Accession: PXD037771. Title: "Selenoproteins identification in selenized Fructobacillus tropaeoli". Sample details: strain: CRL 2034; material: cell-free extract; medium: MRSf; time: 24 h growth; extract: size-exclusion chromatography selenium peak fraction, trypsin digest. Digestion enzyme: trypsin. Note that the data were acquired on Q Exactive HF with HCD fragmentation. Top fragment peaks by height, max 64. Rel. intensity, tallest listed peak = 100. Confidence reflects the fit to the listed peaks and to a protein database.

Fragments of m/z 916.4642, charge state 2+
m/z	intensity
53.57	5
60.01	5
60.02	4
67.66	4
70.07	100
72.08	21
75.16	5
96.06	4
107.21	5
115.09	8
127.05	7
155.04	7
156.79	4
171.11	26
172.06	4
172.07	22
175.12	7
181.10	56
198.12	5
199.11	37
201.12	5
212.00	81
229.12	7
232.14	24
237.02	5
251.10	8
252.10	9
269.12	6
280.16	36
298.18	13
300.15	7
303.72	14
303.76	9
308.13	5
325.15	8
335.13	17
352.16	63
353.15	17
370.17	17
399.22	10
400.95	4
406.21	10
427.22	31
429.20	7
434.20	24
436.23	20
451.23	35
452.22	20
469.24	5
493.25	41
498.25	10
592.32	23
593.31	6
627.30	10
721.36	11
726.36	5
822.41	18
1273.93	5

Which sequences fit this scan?
GNPTVEAEVITEVGGFGR [99%]

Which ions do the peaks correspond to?
imm(P) 70.07, b4-H2O 352.16, int. PT-H2O 181.10, y5 493.25, int. PT 199.11, int. PTV-H2O 280.16, b5-H2O 451.23, int. PTVE 427.22, int. PT-CO 171.11, y2 232.14, y6 592.32, b2 172.07, imm(V) 72.08, y4 436.23, y8 822.41, b4 370.17, int. PTV 298.18, y7 721.36, int. PTVEAE 627.30, int. PTVEA 498.25, b3-NH3 252.10, y1 175.12, int. VE 229.12, int. VEA 300.15, b2-NH3 155.04, int. VEAE 429.20, b3 269.12, b5 469.24, int. TV 201.12

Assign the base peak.
The ion observed at m/z 70.07 is imm(P). It represents the immonium ion of proline.